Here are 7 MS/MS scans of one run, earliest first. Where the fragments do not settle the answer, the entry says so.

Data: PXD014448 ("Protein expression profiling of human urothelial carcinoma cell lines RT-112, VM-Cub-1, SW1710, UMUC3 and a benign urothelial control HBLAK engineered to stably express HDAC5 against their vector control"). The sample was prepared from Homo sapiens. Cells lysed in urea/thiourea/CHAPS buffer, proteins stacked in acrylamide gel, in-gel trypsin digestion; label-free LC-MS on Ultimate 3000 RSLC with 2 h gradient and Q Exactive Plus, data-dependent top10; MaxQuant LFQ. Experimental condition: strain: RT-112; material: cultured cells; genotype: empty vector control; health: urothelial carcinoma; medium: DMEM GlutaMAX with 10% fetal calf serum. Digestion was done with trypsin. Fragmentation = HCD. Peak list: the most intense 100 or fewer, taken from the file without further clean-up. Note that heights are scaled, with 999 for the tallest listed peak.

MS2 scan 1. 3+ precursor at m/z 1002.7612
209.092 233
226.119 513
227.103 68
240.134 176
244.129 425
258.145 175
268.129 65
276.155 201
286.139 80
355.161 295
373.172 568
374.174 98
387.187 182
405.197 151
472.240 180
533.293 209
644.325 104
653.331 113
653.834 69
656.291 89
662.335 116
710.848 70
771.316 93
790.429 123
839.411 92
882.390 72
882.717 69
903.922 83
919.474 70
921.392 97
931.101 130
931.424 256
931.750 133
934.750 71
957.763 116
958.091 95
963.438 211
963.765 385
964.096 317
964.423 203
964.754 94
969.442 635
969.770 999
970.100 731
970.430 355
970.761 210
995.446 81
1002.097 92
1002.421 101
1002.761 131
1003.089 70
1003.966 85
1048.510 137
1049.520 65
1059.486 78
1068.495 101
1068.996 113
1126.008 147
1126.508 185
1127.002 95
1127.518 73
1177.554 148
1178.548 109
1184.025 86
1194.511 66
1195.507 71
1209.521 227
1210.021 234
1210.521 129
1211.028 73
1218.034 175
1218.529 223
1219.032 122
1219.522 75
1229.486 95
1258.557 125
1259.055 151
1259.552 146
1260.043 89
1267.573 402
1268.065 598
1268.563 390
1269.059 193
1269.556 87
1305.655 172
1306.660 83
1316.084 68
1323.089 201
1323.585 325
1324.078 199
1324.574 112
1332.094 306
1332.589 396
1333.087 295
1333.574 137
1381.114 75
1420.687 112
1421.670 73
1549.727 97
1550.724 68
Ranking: unknown

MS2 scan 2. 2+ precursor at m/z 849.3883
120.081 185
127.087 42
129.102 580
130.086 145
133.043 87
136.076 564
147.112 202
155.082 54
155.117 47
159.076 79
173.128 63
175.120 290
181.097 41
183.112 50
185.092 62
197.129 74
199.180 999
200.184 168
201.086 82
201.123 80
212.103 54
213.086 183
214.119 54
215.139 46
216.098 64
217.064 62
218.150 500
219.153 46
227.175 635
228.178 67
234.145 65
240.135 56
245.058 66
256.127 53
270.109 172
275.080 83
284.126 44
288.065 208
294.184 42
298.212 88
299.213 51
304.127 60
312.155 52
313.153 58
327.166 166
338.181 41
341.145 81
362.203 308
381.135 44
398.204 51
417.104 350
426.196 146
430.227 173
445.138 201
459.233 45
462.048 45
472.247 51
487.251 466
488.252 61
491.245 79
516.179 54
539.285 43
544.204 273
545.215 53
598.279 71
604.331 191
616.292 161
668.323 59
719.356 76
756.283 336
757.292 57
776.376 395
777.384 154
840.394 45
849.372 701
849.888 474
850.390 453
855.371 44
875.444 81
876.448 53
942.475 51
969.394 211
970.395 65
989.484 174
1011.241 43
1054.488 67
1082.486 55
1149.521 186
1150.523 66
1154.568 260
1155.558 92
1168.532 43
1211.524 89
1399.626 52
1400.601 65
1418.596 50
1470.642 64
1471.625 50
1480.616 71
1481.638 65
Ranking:
#1 M[Oxidation]D[Dehydrated]AEVPDVNIEGPDAK - highly likely
#2 M[Oxidation]DAE[Dehydrated]VPDVNIEGPDAK - less likely
The site of the modification is ambiguous.
Fragment ions for the first candidate: y1 +K (147.11); y2 +A (218.15); y4 +PD (430.23); y5 +G (487.25); y6 +E (616.29); y9 +VNI (942.48); y11 +PD (1154.57); b2 +M[Oxidation]D[Dehydrated] (245.06); b4 +AE (445.14); b5 +V (544.20); b7 +PD (756.28); b9 +VN (969.39); b10 +I (1082.49); b11 +E (1211.52); b14 +GPD (1480.62); y1-H2O (129.10); y1-NH3 (130.09); y2-NH3 (201.12); y6-H2O (598.28); a2 (217.06); a10 (1054.49); prec-H2O 2+ (840.39); int. GPD (270.11); int. EGP (284.13); int. VPD (312.16); int. GPDA (341.15); int. PDVN (426.20); int. PDVNI (539.29); int. PDVNIE (668.32); y2 iso1 (219.15); y5 iso1 (488.25); b7 iso1 (757.29); b9 iso1 (970.40)

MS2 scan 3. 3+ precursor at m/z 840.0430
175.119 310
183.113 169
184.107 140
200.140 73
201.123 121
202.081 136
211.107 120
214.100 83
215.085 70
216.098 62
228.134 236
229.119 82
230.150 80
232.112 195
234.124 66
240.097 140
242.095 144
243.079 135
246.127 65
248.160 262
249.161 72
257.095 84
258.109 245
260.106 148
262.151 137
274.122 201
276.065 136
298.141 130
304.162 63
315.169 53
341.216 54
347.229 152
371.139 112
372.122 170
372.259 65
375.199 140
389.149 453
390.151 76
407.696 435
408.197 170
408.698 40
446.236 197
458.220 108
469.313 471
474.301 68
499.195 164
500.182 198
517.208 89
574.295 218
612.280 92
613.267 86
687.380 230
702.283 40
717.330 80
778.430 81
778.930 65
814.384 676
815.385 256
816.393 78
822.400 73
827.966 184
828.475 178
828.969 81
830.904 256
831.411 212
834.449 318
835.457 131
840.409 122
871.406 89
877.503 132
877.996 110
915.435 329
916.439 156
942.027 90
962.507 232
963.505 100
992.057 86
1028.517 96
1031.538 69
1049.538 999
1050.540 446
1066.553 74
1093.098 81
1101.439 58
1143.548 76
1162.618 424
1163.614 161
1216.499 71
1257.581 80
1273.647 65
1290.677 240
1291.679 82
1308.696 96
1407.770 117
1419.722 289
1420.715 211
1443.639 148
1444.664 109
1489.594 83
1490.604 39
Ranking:
#1 QEMQEVQ[Deamidated]SSRSGRGGNFGFGDSR as its M+1 isotope - less likely
#2 QEMQEVQSSRSGRGGNFGFGDSR as its M+2 isotope - less likely
#3 QEMQEVQSSRSGRGGN[Deamidated]FGFGDSR as its M+1 isotope - less likely
Either deamidation, or the instrument picked a heavier isotope.
Fragment ions for the first candidate: y1 +R (175.12); y2 +S (262.15); b2 +QE (258.11); b3 +M (389.15); b4 +Q (517.21); b2-H2O (240.10); b3-H2O (371.14); b3-NH3 (372.12); b4-H2O (499.20); b4-NH3 (500.18); b3 iso1 (390.15)

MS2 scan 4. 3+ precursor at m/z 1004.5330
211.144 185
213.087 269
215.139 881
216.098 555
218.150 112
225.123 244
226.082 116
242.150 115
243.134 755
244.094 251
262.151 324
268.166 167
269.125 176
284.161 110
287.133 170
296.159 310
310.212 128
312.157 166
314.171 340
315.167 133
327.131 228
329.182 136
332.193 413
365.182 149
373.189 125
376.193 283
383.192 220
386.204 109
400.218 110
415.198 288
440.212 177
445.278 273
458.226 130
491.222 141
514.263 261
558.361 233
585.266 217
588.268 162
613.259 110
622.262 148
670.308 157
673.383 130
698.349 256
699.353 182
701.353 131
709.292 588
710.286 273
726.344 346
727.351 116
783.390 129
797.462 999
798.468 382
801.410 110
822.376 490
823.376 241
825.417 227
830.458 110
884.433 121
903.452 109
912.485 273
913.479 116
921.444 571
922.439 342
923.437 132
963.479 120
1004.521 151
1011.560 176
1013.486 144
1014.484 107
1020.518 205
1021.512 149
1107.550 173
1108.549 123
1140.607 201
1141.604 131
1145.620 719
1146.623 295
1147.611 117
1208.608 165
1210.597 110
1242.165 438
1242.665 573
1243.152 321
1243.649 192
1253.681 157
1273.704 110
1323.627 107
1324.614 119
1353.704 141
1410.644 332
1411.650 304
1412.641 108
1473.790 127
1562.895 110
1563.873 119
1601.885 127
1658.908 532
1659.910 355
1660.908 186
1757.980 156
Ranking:
#1 ELASQPD[Dehydrated]VDGFLVGGASLKPEFVDIINAK - about even
#2 ELASQPDVD[Dehydrated]GFLVGGASLKPEFVDIINAK - about even
The site of the modification is ambiguous.
Fragment ions for the first candidate: y2 +AK (218.15); y3 +N (332.19); y4 +I (445.28); y5 +I (558.36); y6 +D (673.38); y10 (1145.62); y11 +K (1273.70); y15 (1601.89); y16 +G (1658.91); y17 +V (1757.98); y24 2+ (1242.17); b2 +EL (243.13); b3 +A (314.17); y3-NH3 (315.17); b2-H2O (225.12); b3-H2O (296.16); b4-H2O (383.19); a2 (215.14); int. GAS (216.10); int. ASQ-H2O (269.13); int. ASQ (287.13); int. GASL (329.18); int. LASQ (400.22); int. PEFVD (588.27); int. PD[Dehydrated]VDGF (613.26); int. PEFVDI (701.35); y10 iso1 (1146.62); y24 2+ iso1 (1242.67); y16 iso1 (1659.91); y16 iso2 (1660.91)

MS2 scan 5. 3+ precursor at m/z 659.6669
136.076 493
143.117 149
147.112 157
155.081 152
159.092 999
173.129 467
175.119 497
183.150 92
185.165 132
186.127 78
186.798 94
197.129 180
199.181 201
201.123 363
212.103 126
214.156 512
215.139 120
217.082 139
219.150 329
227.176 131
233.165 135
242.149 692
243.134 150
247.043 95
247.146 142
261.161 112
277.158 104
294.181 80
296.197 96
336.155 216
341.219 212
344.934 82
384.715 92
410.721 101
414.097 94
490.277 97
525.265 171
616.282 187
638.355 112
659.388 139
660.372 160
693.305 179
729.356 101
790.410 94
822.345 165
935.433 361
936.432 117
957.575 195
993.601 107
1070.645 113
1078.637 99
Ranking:
#1 [Carbamidomethyl]-AIVDC[Carbamidomethyl]IISIIEENSESK - more likely than not
Fragment ions: y1 +K (147.11); y6 (693.31); y7 +E (822.35); y8 +I (935.43); b2 +[Carbamidomethyl]-AI (242.15); b3 +V (341.22); b5 +DC[Carbamidomethyl] (616.28); b6 +I (729.36); a2 (214.16); y8 iso1 (936.43)

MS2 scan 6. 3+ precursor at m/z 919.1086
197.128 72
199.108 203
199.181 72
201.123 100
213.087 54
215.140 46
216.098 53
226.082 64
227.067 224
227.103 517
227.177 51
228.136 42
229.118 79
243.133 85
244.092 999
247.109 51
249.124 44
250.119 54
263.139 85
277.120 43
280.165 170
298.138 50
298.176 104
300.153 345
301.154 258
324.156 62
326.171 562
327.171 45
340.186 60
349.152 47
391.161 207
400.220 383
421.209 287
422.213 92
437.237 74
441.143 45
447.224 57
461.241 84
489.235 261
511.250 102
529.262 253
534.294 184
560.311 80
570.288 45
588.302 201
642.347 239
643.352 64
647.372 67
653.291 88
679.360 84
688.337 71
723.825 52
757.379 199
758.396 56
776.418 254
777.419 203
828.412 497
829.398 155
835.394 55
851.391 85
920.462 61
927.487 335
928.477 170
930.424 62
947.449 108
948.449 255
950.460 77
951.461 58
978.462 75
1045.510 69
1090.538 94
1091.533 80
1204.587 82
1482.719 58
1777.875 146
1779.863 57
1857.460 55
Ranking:
#1 DQFPEVYVPTVFENYVADIEVD[Dehydrated]GK - about even
Fragment ions: y4 (400.22); y5 +E (529.26); y6 +I (642.35); y7 +D (757.38); y8 +A (828.41); y9 +V (927.49); y10 +Y (1090.54); y11 +N (1204.59); y16 (1777.88); b2 +DQ (244.09); b3 +F (391.16); b8 (978.46); y5-H2O (511.25); b2-H2O (226.08); b2-NH3 (227.07); a2 (216.10); a8 (950.46); int. VPT-H2O (280.17); int. VPT (298.18); int. ADI (300.15); int. PEV (326.17); int. YVPT (461.24); int. PEVY (489.24); int. PEVYV (588.30); int. PEV iso1 (327.17); y6 iso1 (643.35); a8 iso1 (951.46); y10 iso1 (1091.53)

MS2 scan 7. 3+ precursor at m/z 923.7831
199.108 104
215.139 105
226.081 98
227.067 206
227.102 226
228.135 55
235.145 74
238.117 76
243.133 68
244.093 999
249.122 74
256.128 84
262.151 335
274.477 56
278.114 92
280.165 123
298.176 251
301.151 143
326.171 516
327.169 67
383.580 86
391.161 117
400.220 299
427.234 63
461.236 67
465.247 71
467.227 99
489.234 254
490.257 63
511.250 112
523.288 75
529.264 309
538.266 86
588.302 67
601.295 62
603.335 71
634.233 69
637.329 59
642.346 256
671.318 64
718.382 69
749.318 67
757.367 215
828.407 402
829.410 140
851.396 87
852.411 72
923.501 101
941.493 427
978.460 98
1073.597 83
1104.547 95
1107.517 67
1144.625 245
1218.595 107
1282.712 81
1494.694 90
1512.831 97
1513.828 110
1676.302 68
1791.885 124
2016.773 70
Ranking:
#1 DQFPEVYVPTVFENYIADIEVD[Dehydrated]GK - highly likely
Fragment ions: y3 +D[Dehydrated]GK (301.15); y4 +V (400.22); y5 +E (529.26); y6 +I (642.35); y7 +D (757.37); y8 +A (828.41); y9 +I (941.49); y10 +Y (1104.55); y11 +N (1218.60); y13 +FE (1494.69); y16 +PTV (1791.89); b2 +DQ (244.09); b3 +F (391.16); b8 (978.46); y5-H2O (511.25); y5-H2O 2+ (256.13); y11-NH3 2+ (601.30); b2-H2O (226.08); b2-NH3 (227.07); int. PT (199.11); int. IE-CO (215.14); int. PE (227.10); int. IE (243.13); int. NY (278.11); int. VPT-H2O (280.17); int. VPT (298.18); int. PEV (326.17); int. YVPT (461.24); int. PEVY (489.23); int. PEVYV (588.30); y8 iso1 (829.41)